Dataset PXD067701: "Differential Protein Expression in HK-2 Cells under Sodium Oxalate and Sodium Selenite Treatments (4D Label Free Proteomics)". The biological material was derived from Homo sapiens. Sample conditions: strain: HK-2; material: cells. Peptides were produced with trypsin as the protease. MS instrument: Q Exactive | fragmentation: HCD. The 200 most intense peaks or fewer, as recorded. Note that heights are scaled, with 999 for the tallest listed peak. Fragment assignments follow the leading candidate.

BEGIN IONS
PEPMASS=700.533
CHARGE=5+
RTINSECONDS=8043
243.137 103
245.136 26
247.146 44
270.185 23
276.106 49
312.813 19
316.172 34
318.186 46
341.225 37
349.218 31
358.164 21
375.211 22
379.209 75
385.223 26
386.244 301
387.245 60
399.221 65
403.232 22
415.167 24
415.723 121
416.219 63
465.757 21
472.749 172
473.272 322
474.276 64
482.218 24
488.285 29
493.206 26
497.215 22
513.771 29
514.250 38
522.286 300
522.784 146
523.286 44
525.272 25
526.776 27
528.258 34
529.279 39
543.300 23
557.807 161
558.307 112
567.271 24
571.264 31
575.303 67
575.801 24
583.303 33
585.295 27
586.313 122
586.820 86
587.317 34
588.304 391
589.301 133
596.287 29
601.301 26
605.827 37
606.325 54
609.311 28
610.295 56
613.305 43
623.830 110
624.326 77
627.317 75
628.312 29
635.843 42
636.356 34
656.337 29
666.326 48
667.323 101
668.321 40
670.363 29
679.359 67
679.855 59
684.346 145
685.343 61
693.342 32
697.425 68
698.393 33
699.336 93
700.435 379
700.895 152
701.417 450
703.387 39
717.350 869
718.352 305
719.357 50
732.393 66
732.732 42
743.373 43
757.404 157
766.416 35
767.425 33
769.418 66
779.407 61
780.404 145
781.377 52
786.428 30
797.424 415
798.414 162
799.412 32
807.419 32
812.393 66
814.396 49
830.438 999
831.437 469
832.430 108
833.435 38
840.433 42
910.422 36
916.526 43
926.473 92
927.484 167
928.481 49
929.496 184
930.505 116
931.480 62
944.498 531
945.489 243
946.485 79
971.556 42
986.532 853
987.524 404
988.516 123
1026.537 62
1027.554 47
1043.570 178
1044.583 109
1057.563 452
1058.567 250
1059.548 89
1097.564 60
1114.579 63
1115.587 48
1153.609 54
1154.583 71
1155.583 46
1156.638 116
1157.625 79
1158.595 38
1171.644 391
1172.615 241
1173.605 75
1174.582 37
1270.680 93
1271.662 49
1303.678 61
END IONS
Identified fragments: no assignments
Best candidate: unassigned